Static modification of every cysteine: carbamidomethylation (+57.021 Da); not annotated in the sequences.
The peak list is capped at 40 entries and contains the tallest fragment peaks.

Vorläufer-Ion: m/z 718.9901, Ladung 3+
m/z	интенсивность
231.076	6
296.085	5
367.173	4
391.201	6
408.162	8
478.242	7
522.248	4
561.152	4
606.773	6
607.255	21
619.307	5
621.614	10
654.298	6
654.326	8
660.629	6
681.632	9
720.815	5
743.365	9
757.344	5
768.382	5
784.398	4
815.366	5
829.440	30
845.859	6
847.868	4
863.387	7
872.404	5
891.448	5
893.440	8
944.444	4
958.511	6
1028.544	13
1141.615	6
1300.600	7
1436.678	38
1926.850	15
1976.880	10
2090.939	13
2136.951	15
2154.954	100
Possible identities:
1. IDHVDGM(ox)AVEEAEHQMATR [fairly high]
PTMs: oxidation on M7 | Molecular formula: C87H139N27O33S2 | Share of listed intensity explained: 35% | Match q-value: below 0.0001 | Protein: Dehydrogenase with MaoC-like domain/dehydrogenase with MaoC-like domain (CCNA_03771, A0A0H3CE00) | Residues: 204-222 | Species: Caulobacter vibrioides | Order taken from the database: I1-D2, H3-V4, D5-A8, V9-E11, H14-Q15, M16-R19
Interpreted peaks: 478.242 y4 | 606.773 b11(2+) | 743.365 y6 | 845.859 y15(2+) | 872.404 y7 | 1300.600 y11 | 1926.850 y17 | 2154.954 prec
Likely co-fragmented peptide: M(ox)M(ox)IAQPLEVTDR (2+, m/z 718.35): 408.162 b3 | 619.307 y5 | 829.440 y7 | 1028.544 y9

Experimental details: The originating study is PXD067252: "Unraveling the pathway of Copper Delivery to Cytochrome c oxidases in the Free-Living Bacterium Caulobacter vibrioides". Sample from Caulobacter vibrioides NA1000. Sample conditions: strain: NA1000; material: whole cells. Enzyme: trypsin. Mass spectrometer: timsTOF Pro.